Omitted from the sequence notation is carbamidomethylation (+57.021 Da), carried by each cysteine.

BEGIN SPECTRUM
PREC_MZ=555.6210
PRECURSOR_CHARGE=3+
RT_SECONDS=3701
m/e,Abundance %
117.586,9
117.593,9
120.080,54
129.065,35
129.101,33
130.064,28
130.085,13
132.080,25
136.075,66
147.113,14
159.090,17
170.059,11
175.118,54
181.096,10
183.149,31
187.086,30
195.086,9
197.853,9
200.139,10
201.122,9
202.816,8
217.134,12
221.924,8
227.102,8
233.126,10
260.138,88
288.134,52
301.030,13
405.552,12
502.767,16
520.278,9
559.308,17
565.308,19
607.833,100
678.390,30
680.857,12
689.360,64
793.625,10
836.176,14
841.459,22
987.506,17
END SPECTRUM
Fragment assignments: Imm-Y 136.075; Imm-W 159.090; y1+ 175.118; internal PE 227.102; a2+ 260.138; b2+ 288.134; y8++ 502.767; y9++ 559.308; y10++ 607.833; y11-NH3++ 680.857; y11++ 689.360; y8-NH3+ 987.506
Sequences that fit:
#1 TWYPLGYNIRPER 0.90
PTMs: none | Calculated monoisotopic mass: 1663.8471 Da | Mass error: -3.5 ppm | Matched intensity: 50% | Bond coverage: 5 of 12 | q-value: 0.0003 | Protein match: Adenine DNA glycosylase (mutY, A0A0K2GCP6) | Protein positions: 143-155 | Protein's organism: Nitrospira moscoviensis | Precursor neutral mass: 1663.841 Da | Order not shown by the fragments: T1-W2, G6-E12

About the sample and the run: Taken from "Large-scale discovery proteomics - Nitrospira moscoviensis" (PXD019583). Origin (species): Nitrospira moscoviensis. The proteins were cleaved with trypsin. Spectra from Q Exactive.